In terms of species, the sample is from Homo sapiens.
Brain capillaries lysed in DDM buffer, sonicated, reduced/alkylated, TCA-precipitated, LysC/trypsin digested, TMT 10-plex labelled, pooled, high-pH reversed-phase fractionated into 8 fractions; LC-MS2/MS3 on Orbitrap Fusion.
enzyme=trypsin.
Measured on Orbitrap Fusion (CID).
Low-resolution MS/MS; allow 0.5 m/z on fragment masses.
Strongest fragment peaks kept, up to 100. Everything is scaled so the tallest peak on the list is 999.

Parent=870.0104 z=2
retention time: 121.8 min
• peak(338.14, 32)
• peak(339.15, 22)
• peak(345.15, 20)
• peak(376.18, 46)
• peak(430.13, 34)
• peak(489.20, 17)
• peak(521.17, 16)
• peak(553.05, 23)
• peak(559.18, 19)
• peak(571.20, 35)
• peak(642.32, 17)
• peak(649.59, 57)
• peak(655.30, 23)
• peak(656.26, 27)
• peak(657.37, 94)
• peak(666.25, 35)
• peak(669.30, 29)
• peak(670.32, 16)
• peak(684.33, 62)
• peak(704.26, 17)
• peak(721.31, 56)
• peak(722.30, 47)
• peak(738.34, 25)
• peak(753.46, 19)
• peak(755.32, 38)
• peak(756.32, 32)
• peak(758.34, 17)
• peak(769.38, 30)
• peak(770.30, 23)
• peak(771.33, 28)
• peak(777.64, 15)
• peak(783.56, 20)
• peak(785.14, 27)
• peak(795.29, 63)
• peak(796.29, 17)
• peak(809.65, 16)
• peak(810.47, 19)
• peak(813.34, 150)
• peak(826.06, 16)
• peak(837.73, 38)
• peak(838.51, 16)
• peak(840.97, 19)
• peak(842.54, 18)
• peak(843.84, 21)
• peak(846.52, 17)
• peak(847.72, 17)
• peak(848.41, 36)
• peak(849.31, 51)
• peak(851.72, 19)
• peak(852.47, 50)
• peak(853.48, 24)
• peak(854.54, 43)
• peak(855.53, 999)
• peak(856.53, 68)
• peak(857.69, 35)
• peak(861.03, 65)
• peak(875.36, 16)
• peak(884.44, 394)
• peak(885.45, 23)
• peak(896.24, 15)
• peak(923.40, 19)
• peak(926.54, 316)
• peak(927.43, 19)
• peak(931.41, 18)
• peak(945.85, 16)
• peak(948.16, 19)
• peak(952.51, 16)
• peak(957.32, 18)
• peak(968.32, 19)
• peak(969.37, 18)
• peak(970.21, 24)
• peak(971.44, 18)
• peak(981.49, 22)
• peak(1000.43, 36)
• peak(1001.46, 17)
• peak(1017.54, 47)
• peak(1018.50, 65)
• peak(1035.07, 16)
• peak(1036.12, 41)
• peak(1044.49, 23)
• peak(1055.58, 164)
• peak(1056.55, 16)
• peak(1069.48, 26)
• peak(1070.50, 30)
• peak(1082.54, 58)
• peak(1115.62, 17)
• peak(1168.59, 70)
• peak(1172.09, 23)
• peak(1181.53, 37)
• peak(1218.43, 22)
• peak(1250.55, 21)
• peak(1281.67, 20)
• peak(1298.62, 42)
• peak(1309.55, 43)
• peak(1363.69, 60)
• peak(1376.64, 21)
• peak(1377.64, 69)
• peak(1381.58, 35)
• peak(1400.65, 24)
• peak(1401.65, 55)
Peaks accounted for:
m/z 376.18: y1
m/z 657.37: y4
m/z 855.53: y6
m/z 926.54: y7
m/z 1055.58: y8
m/z 1168.59: y9
m/z 1281.67: y10
m/z 571.20: b5
m/z 684.33: b6
m/z 813.34: b7
m/z 884.44: b8
m/z 981.49: b9
m/z 1082.54: b10
m/z 1250.55: b12
m/z 1363.69: b13
m/z 666.25: b6-H2O
m/z 795.29: b7-H2O
m/z 430.13: a4
m/z 656.26: a6
m/z 856.53: y6+i
m/z 885.45: b8+i
m/z 927.43: y7+i
m/z 1056.55: y8+i
Matches: {"TQVELLEAPTPALK(tmt)": 0.99}
Mods: a TMT 6/10/11-plex tag on K14 | Calculated monoisotopic mass: 1738.0079 Da | Precursor mass error: -1.0 ppm | Matched intensity: 57% | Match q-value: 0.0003 | Neutral mass: 1738.006 Da | Order not shown by the fragments: T1-E4, P11-A12